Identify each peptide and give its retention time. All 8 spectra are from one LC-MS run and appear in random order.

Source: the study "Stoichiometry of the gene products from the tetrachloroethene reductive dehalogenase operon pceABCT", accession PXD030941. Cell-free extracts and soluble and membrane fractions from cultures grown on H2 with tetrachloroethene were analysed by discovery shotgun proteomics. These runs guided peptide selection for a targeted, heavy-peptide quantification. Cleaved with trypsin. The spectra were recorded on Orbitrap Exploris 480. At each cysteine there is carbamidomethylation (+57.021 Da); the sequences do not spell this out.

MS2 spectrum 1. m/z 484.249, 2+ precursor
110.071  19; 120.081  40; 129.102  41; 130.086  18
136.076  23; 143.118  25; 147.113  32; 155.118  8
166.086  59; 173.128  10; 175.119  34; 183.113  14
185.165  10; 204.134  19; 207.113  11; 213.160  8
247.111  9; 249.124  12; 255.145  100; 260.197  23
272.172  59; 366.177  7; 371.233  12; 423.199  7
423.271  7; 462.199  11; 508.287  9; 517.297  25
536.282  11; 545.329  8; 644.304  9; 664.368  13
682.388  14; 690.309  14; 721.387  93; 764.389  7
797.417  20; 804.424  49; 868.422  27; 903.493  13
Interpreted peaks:
y1 +K: 147.113
y2 +I: 260.197
y5 +GAE: 517.297
y6 +F: 664.368
y7 +G: 721.387
y8 +M(ox): 868.422
b2 +VM(ox): 247.111
y1-H2O: 129.102
y1-NH3: 130.086
y3-H2O: 371.233
y8-CH4SO: 804.424
b2-CH4SO: 183.113
b7-CH4SO: 644.304
F immonium: 120.081
Possible sequences:
* VM(ox)GFGAEIK: almost certain, 99%
Elution time: 50.2 minutes

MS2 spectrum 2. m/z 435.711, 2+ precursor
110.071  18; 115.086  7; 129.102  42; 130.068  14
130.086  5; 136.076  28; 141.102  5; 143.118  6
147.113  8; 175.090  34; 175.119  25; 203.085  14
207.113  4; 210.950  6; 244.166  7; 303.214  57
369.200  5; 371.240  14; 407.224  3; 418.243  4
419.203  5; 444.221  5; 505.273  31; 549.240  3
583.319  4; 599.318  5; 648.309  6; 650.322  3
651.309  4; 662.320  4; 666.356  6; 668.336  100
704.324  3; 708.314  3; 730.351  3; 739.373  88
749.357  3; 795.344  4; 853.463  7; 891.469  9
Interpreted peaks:
y1 +R: 175.119
y2 +K: 303.214
y3 +D: 418.243
y4 +S: 505.273
y5 +Y: 668.336
y6 +A: 739.373
b2 +MA: 203.085
y5-H2O: 650.322
y5-NH3: 651.309
a2: 175.090
Y immonium: 136.076
Possible sequences:
* MAYSDKR: almost certain, 99%
Further peaks fit a co-eluting peptide: GIAAGAASHSDHGR (3+, m/z 436.21): y3 369.200, b8 599.318, y6 708.314, y7 795.344
Elution time: 29.1 minutes

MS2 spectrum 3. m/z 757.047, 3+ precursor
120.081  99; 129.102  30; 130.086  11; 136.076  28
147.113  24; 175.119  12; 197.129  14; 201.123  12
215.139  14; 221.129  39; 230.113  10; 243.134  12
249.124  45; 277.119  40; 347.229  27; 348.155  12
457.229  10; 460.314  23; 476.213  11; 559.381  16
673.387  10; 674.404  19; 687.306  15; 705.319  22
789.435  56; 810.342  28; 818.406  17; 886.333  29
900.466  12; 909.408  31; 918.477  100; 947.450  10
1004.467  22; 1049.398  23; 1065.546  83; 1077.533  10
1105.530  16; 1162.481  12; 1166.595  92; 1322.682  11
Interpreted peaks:
y1 +K: 147.113
y3 +TV: 347.229
y4 +L: 460.314
y5 +V: 559.381
y6 +D: 674.404
y7 +D: 789.435
y8 +E: 918.477
y9 +F: 1065.546
y10 +T: 1166.595
y12 +GV: 1322.682
b2 +FE: 277.119
b3 +A: 348.155
b4 +Q: 476.213
b6 +TQ: 705.319
b7 +L: 818.406
b8 +E: 947.450
b9 +G: 1004.467
y1-H2O: 129.102
y1-NH3: 130.086
y8-H2O: 900.466
b6-H2O: 687.306
a2: 249.124
int. LT-H2O: 197.129
int. VT: 201.123
int. LT: 215.139
int. QT: 230.113
int. LE: 243.134
F immonium: 120.081
Possible sequences:
* FEAQTQLEGVTFEDDVLTVK: almost certain, 99%
Elution time: 70.0 minutes

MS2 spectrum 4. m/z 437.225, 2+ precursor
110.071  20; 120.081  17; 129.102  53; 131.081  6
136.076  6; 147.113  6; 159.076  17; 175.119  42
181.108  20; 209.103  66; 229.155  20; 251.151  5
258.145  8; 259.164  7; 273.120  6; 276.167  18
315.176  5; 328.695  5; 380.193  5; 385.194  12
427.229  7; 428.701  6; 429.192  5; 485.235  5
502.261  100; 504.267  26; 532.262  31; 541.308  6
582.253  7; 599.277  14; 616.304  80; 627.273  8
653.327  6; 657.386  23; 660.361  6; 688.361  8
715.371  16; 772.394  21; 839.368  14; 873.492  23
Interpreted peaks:
y1 +R: 175.119
y2 +T: 276.167
y4 +PE: 502.261
y5 +N: 616.304
y6 +V: 715.371
y7 +G: 772.394
b2 +TG: 159.076
b3 +V: 258.145
y4-NH3: 485.235
y5-NH3: 599.277
a2: 131.081
Possible sequences:
* TGVNPETR: almost certain, 99%
Elution time: 32.4 minutes

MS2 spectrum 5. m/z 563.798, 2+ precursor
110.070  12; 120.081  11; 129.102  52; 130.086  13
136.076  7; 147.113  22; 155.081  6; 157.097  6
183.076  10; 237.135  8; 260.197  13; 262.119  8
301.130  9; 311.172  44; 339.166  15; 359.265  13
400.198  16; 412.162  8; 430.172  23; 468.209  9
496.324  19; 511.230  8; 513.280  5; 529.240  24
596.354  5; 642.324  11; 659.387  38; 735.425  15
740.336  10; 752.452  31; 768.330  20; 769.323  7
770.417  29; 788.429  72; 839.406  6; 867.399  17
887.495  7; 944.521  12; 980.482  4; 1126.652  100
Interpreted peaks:
y1 +K: 147.113
y2 +L: 260.197
y3 +V: 359.265
y4 +H: 496.324
y5 +Y: 659.387
y6 +E: 788.429
y7 +V: 887.495
y8 +G: 944.521
b2 +(pyro)-QA: 183.076
b4 +GV: 339.166
b5 +E: 468.209
b7 +YH: 768.330
b8 +V: 867.399
b9 +L: 980.482
y1-H2O: 129.102
y1-NH3: 130.086
y6-H2O: 770.417
a2: 155.081
a4: 311.172
a7: 740.336
a8: 839.406
int. GV: 157.097
int. HV: 237.135
int. YH: 301.130
int. YHV: 400.198
int. EYH-H2O: 412.162
int. EYH: 430.172
int. YHVL: 513.280
int. VEYH: 529.240
H immonium: 110.070
Y immonium: 136.076
Possible sequences:
* (pyro)-QAGVEYHVLK: almost certain, 99%
Elution time: 52.4 minutes

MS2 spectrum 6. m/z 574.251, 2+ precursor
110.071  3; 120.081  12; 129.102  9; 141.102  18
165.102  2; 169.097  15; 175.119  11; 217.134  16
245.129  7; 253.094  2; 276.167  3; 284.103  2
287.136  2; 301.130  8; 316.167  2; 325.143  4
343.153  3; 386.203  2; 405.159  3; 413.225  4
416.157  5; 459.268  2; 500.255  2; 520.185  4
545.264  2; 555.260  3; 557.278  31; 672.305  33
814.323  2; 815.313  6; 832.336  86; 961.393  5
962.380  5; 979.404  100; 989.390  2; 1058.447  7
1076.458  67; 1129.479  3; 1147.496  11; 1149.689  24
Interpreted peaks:
y1 +R: 175.119
y2 +T: 276.167
y3 +H: 413.225
y4 +S: 500.255
y5 +G: 557.278
y6 +D: 672.305
y7 +C: 832.336
y8 +F: 979.404
y9 +P: 1076.458
b2 +AP: 169.097
b3 +F: 316.167
y7-H2O: 814.323
y7-NH3: 815.313
y8-H2O: 961.393
y8-NH3: 962.380
y9-H2O: 1058.447
a2: 141.102
precursor: 1147.496
int. PF-CO: 217.134
int. PF: 245.129
int. PFC: 405.159
int. PFCD: 520.185
H immonium: 110.071
F immonium: 120.081
Possible sequences:
* APFCDGSHTR: almost certain, 99%
Elution time: 33.8 minutes

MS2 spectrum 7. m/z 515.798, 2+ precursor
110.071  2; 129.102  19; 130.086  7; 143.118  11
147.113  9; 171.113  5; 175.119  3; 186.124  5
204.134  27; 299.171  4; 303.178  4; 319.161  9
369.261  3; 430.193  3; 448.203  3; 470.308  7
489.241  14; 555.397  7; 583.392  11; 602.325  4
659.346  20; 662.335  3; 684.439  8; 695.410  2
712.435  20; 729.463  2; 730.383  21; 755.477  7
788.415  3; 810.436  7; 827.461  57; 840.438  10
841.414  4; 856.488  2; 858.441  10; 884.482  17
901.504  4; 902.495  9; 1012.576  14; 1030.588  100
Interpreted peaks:
y1 +K: 147.113
y2 +G: 204.134
y3 +D: 319.161
y4 +E: 448.203
y6 +TI: 662.335
b3 +RVI: 369.261
b4 +T: 470.308
b5 +I: 583.392
b6 +E: 712.435
b7 +D: 827.461
b8 +G: 884.482
y1-H2O: 129.102
y1-NH3: 130.086
y2-H2O: 186.124
y4-H2O: 430.193
b6-NH3: 695.410
b7-NH3: 810.436
a5: 555.397
a6: 684.439
a8: 856.488
precursor: 1030.588
Possible sequences:
* RVITIEDGK: almost certain, 99%
Elution time: 40.4 minutes

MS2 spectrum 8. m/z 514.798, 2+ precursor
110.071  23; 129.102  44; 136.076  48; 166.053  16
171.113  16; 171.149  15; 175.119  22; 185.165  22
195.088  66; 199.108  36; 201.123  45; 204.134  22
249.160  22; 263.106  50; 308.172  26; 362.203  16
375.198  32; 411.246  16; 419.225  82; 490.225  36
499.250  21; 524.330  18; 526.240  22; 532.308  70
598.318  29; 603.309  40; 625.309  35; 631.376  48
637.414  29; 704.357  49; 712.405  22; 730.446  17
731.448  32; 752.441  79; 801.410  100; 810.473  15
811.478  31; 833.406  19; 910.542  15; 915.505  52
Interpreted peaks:
y1 +R: 175.119
y3 +VH: 411.246
y4 +I: 524.330
y5 +L: 637.414
y6 +D: 752.441
y7 +Y: 915.505
a2: 249.160
H immonium: 110.071
Y immonium: 136.076
Possible sequences:
* IYDLIVHR: almost certain, 99%
Further peaks fit a co-eluting peptide: LVKPGDTVVVIGGTGK (3+, m/z 513.97): y2 204.134, y4 362.203, y5 419.225, y6 532.308, y7 631.376, y8 730.446, b8 810.473
Elution time: 53.1 minutes